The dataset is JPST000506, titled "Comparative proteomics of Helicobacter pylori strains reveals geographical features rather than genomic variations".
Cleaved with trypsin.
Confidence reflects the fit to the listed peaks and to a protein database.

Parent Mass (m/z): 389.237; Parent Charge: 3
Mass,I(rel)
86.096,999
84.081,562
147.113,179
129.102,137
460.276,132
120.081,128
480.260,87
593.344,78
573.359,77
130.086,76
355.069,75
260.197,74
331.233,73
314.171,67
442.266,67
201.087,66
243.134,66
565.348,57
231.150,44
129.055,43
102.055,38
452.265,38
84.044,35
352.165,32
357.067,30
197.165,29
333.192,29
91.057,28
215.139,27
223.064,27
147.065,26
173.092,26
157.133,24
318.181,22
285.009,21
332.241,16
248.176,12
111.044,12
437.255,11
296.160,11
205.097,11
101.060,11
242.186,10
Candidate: KFGFLLEALK
P(correct): 99%
Modified residues: none
Elemental formula: C58H92N12O13
Theoretical neutral mass: 1164.6907 Da
Source protein: Aspartate--tRNA(Asp/Asn) ligase (aspS, P56459)
Precursor neutral mass: 1164.689 Da
Order taken from the database: K1-G3
Annotated peaks: 86.096 (immonium L/I) | 84.081 (immonium K-NH3) | 147.113 (y1) | 129.102 (y1-H2O) | 460.276 (y4) | 120.081 (immonium F) | 480.260 (b4) | 593.344 (b5) | 573.359 (y5) | 130.086 (y1-NH3) | 260.197 (y2) | 331.233 (y3) | 314.171 (int. LEA) | 442.266 (y4-H2O) | 201.087 (int. EA) | 243.134 (int. LE) | 565.348 (a5) | 102.055 (immonium E) | 452.265 (a4) | 84.044 (immonium E-H2O) | 352.165 (int. FGF) | 333.192 (b3) | 215.139 (int. LE-CO) | 173.092 (int. EA-CO) | 318.181 (int. GFL) | 332.241 (y3 13C) | 248.176 (a2) | 437.255 (y8-NH3²⁺) | 296.160 (int. LEA-H2O) | 205.097 (int. FG) | 242.186 (y2-H2O)